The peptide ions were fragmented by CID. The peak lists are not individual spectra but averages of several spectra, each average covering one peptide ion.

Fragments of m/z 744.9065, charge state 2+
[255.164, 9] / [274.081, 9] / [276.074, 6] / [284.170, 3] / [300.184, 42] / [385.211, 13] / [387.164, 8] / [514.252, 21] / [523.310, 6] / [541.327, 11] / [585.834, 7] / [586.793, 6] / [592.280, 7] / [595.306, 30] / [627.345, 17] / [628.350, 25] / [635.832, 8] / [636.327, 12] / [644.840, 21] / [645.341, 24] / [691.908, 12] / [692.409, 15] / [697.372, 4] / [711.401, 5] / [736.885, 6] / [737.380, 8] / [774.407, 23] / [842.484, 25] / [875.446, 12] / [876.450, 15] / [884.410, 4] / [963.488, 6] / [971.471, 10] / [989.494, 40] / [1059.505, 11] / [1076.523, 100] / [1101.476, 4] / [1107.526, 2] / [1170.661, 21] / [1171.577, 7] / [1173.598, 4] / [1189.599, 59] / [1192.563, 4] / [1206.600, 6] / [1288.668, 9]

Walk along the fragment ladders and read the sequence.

The neutral mass is 1487.798 Da for the 2+ precursor at m/z 744.9065.

y series | from C-terminus | start H2O + H+ (19.018):
y2 284.170: +265.152 = a gap that may be H + K (this step gives no order)
y3 385.211: +101.041 = T
y4 514.252: +129.041 = E
y5 627.345: +113.093 = L/I
y6 774.407: +147.062 = F
y7 875.446: +101.039 = T
y8 989.494: +114.048 = N
y9 1076.523: +87.029 = S
y10 1189.599: +113.076 = L/I
y11 1288.668: +99.069 = V
From the last y ion to the whole peptide (MH+): 200.14 = a gap, not read here

That gives [200.14]VLSNTFLET[265.152]; these steps do not settle the rest. Mass does not tell L from I, so L stands for either.

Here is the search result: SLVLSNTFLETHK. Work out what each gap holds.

Gap 200.14 -> SL (200.116)
Gap 265.152 -> HK (265.154)
Peptide mass: 1487.798 Da (calculated).

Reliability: almost certain
Fragment ions: y2 +HK 284.170, y3 +T 385.211, y4 +E 514.252, y5 +L 627.345, y6 +F 774.407, y7 +T 875.446, y8 +N 989.494, y9 +S 1076.523, y10 +L 1189.599, y10++ 595.306, y11 +V 1288.668, y11++ 644.840, b3 +SLV 300.184, y8-H2O 971.471, y9-NH3 1059.505, y10-H2O 1171.577, y10-NH3++ 586.793, y11-H2O++ 635.832, y11-NH3++ 636.327, b7-H2O 697.372, y11++ 13C 645.341